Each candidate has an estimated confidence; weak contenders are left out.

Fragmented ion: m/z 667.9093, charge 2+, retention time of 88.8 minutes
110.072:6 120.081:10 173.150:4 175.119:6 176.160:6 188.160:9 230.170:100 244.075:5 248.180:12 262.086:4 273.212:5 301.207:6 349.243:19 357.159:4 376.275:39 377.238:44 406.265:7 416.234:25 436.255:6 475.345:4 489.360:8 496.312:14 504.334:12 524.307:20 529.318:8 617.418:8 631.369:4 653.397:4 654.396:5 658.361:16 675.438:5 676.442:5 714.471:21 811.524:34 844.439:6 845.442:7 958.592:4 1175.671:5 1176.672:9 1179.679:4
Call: [TMT6plex]-FFPPLQK[TMT6plex] (high)
Elemental formula: C61[13C]8H105N11[15N]2O13; Theoretical neutral mass: 1333.8164 Da; Precursor mass error: -9.2 ppm; Share of listed intensity explained: 65%; Stretches of unproven order: none
Peak annotations: 376.275 is y1, 504.334 is y2, 617.418 is y3, 714.471 is y4, 811.524 is y5, 406.265 is y5^2, 958.592 is y6, 377.238 is b1, 524.307 is b2, 349.243 is a1, 496.312 is a2, 436.255 is int. PPLQ, 120.081 is F immonium, 230.170 is cleaved tag

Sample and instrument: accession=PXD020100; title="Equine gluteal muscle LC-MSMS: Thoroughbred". The biological material was derived from Equus caballus. Conditions of this sample: strain: Thoroughbred; material: gluteus medius muscle; mixed groups: 5 RER-susceptible and 5 control horses in one TMT11 multiplex. The sample was digested using trypsin. MS instrument: Q Exactive HF.